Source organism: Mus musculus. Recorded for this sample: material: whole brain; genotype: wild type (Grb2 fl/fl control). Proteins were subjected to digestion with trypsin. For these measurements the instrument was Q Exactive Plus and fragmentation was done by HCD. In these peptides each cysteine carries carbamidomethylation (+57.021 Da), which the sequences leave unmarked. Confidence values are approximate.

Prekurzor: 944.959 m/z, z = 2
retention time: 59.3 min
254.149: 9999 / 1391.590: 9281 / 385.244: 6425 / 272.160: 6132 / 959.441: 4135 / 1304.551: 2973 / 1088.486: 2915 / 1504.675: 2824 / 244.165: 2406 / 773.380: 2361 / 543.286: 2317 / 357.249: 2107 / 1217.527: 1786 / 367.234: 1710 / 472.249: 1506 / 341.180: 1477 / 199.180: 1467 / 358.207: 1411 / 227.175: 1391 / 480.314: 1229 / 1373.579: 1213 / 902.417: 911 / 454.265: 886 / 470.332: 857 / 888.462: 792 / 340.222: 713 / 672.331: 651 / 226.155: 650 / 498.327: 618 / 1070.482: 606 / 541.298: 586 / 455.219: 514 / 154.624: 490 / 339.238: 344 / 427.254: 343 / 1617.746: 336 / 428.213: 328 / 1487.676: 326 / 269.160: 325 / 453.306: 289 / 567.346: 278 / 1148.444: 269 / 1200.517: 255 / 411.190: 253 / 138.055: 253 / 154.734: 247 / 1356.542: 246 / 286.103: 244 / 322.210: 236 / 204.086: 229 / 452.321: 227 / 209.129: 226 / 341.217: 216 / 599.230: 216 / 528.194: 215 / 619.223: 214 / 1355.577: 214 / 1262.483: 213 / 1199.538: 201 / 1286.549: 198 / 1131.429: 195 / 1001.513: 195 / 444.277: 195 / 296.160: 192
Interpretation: GTILISSEEGETEANNPK, probability 0.99
Chemical formula: C78H129N21O33
Matched intensity: 88%
Bond coverage: 14 of 17
Taxon: Mus musculus
Residues the ladder does not order: G1-I3, P17-K18
What each peak is: 199.180 (int IL-CO); 226.155 (y2-H2O); 227.175 (int IL); 244.165 (y2); 254.149 (b3-H2O); 272.160 (b3); 341.180 (y3-NH3); 357.249 (a4); 358.207 (y3); 367.234 (b4-H2O); 385.244 (b4); 455.219 (y4-NH3); 470.332 (a5); 472.249 (y4); 480.314 (b5-H2O); 498.327 (b5); 543.286 (y5); 567.346 (b6-H2O); 672.331 (y6); 773.380 (y7); 902.417 (y8); 959.441 (y9); 1070.482 (y10-H2O); 1088.486 (y10); 1217.527 (y11); 1286.549 (y12-H2O); 1304.551 (y12); 1373.579 (y13-H2O); 1391.590 (y13); 1504.675 (y14); 1617.746 (y15)